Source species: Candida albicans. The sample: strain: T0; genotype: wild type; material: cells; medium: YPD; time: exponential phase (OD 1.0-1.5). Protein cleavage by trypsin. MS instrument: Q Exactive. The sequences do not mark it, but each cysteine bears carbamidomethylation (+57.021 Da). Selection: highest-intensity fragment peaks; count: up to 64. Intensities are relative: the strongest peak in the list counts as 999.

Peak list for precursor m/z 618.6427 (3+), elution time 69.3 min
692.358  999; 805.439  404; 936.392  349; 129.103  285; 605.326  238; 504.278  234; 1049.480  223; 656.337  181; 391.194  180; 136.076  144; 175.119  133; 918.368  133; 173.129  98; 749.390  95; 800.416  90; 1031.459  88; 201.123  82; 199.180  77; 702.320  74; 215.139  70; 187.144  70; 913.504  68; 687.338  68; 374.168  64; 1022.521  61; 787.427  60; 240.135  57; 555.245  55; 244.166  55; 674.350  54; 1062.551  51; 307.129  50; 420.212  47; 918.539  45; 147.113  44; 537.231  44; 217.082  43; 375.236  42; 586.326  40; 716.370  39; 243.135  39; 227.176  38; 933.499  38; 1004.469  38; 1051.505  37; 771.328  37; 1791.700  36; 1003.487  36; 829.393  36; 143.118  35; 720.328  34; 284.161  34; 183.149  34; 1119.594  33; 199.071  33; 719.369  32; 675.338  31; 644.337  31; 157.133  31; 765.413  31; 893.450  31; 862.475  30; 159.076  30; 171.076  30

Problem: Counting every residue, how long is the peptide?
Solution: 16 amino acid residues.

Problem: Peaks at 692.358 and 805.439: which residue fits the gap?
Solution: The gap comes to 113.081. The residue that fits is leucine or isoleucine (L/I), residue mass 113.084.

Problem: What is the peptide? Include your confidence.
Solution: EGEKEFSELLSTISER
Match confidence: 99%

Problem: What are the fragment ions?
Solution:
y1 175.119
y3 391.194
y4 504.278
y5 605.326
y6 692.358
y7 805.439
b8 936.392
b9 1049.480
y3-NH3 374.168
y6-H2O 674.350
y6-NH3 675.338
y7-H2O 787.427
b5-H2O 555.245
b9-H2O 1031.459
a2 159.076
int LS-CO 173.129
int TI-CO 187.144
int SE-H2O 199.071
int LL-CO 199.180
int LS 201.123
int TI 215.139
int SE 217.082
int LL 227.176
int EL 243.135